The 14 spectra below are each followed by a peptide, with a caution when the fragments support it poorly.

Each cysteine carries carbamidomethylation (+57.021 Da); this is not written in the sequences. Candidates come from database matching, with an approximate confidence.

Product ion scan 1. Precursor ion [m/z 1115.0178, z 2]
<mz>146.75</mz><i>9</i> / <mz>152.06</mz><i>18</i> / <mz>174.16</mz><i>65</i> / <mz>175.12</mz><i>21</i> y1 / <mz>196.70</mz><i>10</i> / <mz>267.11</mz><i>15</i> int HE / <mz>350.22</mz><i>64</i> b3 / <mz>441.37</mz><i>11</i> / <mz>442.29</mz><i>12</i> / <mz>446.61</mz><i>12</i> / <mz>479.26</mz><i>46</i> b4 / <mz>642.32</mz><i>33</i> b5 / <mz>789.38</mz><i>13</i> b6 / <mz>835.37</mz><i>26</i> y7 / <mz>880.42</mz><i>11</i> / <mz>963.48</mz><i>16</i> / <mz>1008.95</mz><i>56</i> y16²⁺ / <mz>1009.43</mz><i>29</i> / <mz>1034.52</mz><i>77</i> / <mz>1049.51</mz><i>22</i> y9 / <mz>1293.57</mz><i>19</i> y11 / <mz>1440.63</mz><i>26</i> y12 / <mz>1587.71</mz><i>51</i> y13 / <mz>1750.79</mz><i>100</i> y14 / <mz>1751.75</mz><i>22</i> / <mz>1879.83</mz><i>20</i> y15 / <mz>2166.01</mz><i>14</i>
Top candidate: VIHEYFFDETIGSQCLDR
Confidence: high, 99%
Lower-ranked matches: none in contention
Error: +0.1 ppm
Matched intensity: 62%
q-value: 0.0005

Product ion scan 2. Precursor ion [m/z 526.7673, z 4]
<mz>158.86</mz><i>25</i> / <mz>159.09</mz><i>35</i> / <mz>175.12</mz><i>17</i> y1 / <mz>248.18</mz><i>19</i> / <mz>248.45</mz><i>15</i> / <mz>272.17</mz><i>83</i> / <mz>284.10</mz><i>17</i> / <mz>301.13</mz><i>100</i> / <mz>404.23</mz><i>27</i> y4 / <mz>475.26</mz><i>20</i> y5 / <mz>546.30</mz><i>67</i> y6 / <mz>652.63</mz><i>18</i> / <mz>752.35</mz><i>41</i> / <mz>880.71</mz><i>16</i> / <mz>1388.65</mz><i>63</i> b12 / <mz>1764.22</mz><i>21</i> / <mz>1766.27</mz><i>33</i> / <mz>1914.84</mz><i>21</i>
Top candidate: NFHFVHPSAHVDAVAAGTAR
Confidence: fairly high, 90%
Lower-ranked matches: none in contention
Error: +0.1 ppm
Matched intensity: 30%
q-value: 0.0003

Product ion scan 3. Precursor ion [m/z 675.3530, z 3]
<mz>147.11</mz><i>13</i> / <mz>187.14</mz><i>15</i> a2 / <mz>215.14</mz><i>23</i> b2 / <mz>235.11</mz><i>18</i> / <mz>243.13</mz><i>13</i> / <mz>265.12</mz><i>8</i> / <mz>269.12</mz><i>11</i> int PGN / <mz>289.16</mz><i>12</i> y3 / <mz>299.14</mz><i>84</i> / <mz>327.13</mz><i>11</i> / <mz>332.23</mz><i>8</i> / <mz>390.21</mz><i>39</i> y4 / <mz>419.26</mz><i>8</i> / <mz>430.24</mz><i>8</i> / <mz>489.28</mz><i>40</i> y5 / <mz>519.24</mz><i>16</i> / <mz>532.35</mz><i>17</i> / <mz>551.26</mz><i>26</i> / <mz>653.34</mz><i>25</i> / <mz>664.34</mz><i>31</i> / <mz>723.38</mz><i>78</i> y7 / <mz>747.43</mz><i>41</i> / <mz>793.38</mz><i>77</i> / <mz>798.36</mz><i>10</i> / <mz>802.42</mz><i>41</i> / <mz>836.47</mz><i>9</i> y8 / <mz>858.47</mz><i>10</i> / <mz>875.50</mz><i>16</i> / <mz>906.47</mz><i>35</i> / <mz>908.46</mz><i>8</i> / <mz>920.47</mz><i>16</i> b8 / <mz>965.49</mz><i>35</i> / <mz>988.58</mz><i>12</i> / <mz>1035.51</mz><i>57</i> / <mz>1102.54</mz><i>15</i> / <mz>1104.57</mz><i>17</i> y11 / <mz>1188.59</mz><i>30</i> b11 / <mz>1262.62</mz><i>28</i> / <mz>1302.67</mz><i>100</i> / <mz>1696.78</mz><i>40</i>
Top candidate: ITDSVKFEPGNLAYVTGGR
Confidence: fairly high, 90%
Lower-ranked matches: none in contention
Error: -0.1 ppm
Matched intensity: 27%
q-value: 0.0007

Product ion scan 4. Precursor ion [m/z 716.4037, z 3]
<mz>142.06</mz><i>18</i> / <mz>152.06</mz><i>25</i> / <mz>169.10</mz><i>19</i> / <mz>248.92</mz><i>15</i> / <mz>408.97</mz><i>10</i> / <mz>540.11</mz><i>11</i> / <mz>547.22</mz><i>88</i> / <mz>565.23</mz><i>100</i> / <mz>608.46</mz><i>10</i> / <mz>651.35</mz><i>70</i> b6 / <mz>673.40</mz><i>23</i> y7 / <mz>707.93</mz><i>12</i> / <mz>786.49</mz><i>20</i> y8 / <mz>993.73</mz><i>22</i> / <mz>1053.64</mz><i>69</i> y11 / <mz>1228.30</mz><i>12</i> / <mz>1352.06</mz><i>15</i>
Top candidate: HADTLIPAFQPAVLTAVGIGR
Confidence: low, 60%
Lower-ranked matches: none in contention

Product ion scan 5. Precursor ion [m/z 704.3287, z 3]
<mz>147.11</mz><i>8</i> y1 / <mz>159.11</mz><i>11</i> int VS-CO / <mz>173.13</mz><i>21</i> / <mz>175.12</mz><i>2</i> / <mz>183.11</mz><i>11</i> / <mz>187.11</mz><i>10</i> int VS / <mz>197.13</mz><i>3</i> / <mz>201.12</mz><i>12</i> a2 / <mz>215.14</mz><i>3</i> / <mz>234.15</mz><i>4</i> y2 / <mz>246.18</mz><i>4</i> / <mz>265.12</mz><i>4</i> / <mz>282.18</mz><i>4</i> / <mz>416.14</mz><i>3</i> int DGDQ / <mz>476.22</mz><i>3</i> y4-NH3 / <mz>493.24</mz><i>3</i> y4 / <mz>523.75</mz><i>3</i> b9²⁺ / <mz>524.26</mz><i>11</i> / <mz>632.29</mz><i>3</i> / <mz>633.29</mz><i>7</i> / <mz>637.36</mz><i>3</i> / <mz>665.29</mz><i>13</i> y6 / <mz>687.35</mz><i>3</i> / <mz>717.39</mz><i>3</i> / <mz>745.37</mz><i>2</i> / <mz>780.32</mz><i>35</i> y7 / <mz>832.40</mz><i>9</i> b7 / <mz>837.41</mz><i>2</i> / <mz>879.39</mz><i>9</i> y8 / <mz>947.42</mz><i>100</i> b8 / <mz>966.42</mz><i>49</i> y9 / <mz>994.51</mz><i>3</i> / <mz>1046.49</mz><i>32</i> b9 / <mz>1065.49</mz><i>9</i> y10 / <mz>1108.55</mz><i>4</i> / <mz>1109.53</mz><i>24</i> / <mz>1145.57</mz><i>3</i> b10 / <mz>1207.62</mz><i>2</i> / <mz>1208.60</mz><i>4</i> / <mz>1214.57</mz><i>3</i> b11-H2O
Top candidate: DLRNEGFDVVSVDGDQMSK
Confidence: high, 99%
Lower-ranked matches: none in contention
Error: +0.3 ppm
Matched intensity: 72%
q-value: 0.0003

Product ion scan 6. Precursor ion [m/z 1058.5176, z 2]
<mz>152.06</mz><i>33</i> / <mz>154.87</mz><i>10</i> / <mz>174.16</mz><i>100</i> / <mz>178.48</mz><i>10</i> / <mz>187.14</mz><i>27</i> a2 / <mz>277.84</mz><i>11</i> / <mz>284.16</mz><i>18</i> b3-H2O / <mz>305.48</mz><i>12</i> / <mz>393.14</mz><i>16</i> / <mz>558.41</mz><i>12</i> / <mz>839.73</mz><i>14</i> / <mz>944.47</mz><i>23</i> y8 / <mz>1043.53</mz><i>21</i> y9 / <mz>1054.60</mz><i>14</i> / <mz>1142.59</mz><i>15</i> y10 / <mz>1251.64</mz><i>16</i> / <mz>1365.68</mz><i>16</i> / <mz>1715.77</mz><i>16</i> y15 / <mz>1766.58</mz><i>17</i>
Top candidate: TLSVDDDDIVVIEDQNTPK
Confidence: low, 60%
Lower-ranked matches: none in contention

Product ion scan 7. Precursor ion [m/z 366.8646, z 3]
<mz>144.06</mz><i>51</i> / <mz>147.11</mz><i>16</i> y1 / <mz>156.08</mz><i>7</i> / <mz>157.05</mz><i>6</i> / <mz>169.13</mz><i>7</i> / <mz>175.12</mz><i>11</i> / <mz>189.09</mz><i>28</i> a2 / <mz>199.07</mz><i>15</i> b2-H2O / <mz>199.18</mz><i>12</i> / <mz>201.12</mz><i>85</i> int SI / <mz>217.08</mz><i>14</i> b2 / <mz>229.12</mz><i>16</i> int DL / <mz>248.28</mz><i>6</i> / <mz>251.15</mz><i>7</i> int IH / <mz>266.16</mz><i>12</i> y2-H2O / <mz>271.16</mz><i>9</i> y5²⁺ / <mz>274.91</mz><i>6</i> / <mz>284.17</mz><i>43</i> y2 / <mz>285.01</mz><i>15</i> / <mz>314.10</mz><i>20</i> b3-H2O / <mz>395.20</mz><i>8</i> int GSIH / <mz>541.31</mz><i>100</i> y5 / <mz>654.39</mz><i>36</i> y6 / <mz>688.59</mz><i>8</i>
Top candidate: DTDLLGSIHK
Confidence: high, 99%
Lower-ranked matches: none in contention
Error: +0.3 ppm
Matched intensity: 76%
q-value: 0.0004

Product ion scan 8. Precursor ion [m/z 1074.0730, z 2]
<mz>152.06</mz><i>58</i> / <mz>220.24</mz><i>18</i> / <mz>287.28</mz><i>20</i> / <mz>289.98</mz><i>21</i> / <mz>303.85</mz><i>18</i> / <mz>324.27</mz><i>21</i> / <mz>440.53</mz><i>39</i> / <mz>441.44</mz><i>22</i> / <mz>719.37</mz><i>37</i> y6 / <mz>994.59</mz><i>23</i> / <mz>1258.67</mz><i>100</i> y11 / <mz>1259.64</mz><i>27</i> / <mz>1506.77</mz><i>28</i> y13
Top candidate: TIAQNLTFPEIVTPFNVDK
Confidence: low, 60%
Lower-ranked matches: none in contention

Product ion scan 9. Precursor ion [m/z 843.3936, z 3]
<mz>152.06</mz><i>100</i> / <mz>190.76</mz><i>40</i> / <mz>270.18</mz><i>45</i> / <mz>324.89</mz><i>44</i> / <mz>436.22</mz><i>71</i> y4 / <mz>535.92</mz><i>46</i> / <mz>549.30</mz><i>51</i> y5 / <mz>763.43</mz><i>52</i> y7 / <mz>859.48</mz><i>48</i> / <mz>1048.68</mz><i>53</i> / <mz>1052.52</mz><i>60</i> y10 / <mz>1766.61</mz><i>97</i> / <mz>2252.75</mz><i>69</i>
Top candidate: DSLSLQEISCDEVDSSTLLSSSR
Confidence: low, 60%
Lower-ranked matches: none in contention

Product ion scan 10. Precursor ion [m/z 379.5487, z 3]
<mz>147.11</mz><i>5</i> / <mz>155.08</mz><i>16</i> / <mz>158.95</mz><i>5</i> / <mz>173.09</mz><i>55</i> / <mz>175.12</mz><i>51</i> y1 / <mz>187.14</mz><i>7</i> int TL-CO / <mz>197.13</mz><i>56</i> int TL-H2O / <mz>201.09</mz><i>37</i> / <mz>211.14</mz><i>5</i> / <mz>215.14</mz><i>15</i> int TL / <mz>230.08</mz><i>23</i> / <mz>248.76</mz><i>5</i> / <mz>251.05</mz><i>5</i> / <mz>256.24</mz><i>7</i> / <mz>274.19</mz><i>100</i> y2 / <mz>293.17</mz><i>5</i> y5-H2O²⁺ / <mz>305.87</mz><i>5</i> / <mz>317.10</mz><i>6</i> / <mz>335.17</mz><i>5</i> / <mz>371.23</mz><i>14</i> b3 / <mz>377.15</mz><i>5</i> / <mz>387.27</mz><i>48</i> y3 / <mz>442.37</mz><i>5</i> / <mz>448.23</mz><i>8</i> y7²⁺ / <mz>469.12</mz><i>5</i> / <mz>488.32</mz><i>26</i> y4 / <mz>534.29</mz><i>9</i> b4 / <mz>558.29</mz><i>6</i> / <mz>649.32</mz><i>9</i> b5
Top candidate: KIEYDTLVR
Confidence: high, 99%
Lower-ranked matches: none in contention
Error: +0.5 ppm
Matched intensity: 64%
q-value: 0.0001

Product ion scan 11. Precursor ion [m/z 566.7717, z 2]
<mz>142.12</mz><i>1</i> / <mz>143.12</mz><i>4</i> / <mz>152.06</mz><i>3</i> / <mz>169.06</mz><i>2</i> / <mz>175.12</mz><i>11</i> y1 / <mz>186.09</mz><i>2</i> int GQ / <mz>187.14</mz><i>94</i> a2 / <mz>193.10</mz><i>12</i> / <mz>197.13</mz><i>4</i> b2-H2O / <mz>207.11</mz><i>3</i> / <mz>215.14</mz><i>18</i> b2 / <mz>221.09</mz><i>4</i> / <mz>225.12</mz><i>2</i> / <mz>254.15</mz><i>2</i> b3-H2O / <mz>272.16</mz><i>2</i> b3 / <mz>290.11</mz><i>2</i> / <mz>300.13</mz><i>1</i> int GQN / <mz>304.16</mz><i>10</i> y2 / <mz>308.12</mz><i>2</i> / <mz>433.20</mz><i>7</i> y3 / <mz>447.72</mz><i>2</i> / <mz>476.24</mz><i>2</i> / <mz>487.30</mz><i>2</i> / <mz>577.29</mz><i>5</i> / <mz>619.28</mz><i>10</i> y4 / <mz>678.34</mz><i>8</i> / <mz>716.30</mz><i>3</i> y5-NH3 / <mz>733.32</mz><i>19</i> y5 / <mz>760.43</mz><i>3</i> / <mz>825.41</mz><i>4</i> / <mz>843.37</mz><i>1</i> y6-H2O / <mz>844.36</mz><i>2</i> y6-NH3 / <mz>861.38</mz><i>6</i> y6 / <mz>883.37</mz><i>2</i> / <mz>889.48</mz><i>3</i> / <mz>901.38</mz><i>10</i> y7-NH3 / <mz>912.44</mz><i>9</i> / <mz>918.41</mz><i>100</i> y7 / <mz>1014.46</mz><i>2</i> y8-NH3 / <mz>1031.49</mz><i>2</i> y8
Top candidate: TLGQNWEER
Confidence: high, 99%
Lower-ranked matches: none in contention
Error: -1.8 ppm
Matched intensity: 80%
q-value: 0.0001

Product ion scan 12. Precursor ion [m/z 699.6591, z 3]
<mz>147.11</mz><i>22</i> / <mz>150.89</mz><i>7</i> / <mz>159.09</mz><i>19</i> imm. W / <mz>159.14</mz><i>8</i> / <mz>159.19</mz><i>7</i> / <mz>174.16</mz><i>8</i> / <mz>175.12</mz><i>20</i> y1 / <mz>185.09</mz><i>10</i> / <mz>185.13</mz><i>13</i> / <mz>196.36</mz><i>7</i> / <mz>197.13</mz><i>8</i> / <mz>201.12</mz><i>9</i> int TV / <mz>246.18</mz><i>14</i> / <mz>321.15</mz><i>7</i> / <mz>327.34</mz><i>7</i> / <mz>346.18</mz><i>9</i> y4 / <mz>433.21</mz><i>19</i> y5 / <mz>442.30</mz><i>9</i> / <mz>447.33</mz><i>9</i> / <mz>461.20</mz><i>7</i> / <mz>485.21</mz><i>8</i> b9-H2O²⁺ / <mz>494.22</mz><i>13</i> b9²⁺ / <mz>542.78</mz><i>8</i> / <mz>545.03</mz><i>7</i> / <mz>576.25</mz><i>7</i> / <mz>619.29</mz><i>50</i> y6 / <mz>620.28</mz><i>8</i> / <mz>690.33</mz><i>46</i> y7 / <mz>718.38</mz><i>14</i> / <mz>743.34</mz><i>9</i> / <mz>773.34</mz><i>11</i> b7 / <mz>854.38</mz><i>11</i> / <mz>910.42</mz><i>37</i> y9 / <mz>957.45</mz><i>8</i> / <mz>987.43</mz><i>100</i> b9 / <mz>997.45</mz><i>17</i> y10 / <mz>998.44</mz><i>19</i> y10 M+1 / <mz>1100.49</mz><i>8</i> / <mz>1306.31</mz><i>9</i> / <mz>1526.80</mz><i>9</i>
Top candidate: VDRGDETVDISGYAWSGGGR
Confidence: fairly high, 90%
Lower-ranked matches: none in contention
Error: -0.2 ppm
Matched intensity: 61%
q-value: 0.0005

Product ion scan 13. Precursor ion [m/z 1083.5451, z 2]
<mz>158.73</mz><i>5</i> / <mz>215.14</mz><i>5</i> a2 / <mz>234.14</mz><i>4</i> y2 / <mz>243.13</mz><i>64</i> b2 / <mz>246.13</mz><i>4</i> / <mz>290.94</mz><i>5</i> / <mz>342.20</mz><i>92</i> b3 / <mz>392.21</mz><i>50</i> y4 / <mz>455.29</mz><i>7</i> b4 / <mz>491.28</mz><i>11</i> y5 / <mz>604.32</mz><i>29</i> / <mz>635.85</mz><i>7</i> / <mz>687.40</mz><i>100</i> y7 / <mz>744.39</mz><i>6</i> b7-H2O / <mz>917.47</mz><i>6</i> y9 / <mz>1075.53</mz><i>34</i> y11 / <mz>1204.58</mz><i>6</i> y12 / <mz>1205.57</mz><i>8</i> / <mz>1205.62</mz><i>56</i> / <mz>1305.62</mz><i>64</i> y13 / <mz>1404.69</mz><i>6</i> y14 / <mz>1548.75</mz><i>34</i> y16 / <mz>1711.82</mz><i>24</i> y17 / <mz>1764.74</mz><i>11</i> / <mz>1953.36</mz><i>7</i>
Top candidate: LEVLYGSVTESADDPVVGTSK
Confidence: high, 99%
Lower-ranked matches: none in contention
Error: +0.8 ppm
Matched intensity: 79%
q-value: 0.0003

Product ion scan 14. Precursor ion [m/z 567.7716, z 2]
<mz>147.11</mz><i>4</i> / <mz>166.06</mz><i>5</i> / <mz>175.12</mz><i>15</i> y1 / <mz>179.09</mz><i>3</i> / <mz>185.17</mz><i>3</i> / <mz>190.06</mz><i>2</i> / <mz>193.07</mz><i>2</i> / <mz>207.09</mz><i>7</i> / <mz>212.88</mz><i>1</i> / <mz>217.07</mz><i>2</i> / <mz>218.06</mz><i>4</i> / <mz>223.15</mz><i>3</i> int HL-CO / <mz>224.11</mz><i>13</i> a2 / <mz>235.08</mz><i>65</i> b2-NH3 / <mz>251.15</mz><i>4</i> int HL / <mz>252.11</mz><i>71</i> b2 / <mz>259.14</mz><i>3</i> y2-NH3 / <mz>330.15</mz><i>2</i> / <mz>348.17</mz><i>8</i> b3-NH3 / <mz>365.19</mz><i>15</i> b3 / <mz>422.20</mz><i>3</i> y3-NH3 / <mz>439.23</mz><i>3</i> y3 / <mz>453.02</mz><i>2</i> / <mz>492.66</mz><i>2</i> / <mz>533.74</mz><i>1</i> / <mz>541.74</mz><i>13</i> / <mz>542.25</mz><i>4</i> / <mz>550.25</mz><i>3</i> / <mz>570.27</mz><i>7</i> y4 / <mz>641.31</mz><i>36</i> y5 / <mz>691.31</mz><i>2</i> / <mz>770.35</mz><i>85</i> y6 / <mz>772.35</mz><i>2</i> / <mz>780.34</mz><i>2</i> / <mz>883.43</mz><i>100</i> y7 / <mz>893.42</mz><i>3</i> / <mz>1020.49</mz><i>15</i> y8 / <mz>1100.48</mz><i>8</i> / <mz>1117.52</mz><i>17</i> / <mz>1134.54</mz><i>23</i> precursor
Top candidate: NHLEAMYTR
Confidence: high, 99%
Lower-ranked matches: none in contention
Error: -0.1 ppm
Matched intensity: 84%
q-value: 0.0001

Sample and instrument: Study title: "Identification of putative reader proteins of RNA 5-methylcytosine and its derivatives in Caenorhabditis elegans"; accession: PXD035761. The sample derives from Caenorhabditis elegans. Whole-worm lysate pulldown with biotinylated modified RNA baits; TCEP reduction, iodoacetamide alkylation, Lys-C/trypsin digestion, C18 desalting; nano RP-LC (50 cm EASY-Spray C18, 4 h gradient) on Q Exactive, DDA top-15 HCD; MaxQuant, iBAQ. Protein digestion was performed with trypsin. Data acquired on Q Exactive. Fragments with a clear isotope pattern were recalculated as singly charged ions.